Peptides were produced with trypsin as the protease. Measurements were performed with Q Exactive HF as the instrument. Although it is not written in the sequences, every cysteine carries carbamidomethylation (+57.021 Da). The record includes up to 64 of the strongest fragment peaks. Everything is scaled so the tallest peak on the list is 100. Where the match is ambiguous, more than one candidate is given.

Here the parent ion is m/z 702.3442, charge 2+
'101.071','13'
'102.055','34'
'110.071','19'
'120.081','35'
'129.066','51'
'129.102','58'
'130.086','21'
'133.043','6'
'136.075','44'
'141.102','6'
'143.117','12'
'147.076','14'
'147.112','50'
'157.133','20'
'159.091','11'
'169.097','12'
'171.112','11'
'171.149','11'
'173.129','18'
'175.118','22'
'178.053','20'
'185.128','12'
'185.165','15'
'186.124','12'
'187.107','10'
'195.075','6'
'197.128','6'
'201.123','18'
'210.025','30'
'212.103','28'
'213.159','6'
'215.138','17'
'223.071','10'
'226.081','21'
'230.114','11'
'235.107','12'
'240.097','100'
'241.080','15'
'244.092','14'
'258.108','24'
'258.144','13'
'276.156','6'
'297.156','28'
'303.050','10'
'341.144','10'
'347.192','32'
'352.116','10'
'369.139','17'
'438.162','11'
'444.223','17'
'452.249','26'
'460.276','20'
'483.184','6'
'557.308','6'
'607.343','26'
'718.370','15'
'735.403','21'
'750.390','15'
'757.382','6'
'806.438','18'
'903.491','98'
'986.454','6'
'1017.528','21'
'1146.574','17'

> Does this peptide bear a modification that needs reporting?
No, there is none to report.

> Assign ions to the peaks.
147.11 = y1 | 276.16 = y2 | 347.19 = y3 | 460.28 = y4 | 607.34 = y5 | 735.40 = y6 | 806.44 = y7 | 903.49 = y8 | 452.25 = y8 2+ | 1017.53 = y9 | 1146.57 = y10 | 258.11 = b2 | 129.10 = y1-H2O | 130.09 = y1-NH3 | 258.14 = y2-H2O | 718.37 = y6-NH3 | 240.10 = b2-H2O | 241.08 = b2-NH3 | 369.14 = b3-H2O | 483.18 = b4-H2O | 102.06 = a1 | 230.11 = a2 | 141.10 = int PA-CO | 157.13 = int LA-CO | 169.10 = int PA | 185.13 = int LA | 212.10 = int NP | 226.08 = int EN-H2O | 244.09 = int EN | 297.16 = int PAQ | 341.14 = int ENP | 444.22 = int PAQF | 557.31 = int PAQFL | 101.07 = imm Q | 120.08 = imm F

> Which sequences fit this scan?
EQENPAQFLAEK
Match confidence: 0.99
Other possibilities: none

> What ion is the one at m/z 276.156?
The signal at m/z 276.156 corresponds to y2, namely the last 2 residues (EK), charge 1+.

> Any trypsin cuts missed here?
None present.